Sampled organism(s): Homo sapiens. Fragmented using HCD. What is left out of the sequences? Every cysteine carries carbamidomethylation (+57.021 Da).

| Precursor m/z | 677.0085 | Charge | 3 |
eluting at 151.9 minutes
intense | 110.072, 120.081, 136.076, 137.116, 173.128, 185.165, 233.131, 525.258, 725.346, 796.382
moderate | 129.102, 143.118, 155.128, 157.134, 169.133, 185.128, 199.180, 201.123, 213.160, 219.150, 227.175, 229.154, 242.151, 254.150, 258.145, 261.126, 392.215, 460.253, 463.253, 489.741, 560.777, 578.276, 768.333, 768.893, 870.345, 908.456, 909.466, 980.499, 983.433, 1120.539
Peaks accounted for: 120.081 F immonium | 796.382 y8 | 725.346 y7 | 233.131 a2 | 525.258 b10++ | 110.072 H immonium | 129.102 y1-H2O | 185.128 internal-LA | 157.134 internal-LA-CO | 463.253 y5 | 578.276 y6 | 392.215 y4 | 560.777 b11++ | 909.466 y9 | 489.741 b9++ | 1120.539 b11 | 768.333 b7 | 980.499 y10 | 261.126 b2
Proposed sequence: M[Oxidation]IPAHDSPLAALAFDASGTK
Certainty: 0.99
Precursor mass error: +2.5 ppm | Organism: Homo sapiens | Order taken from the database: M1-I2, P3-S7, P8-L9, S17-K20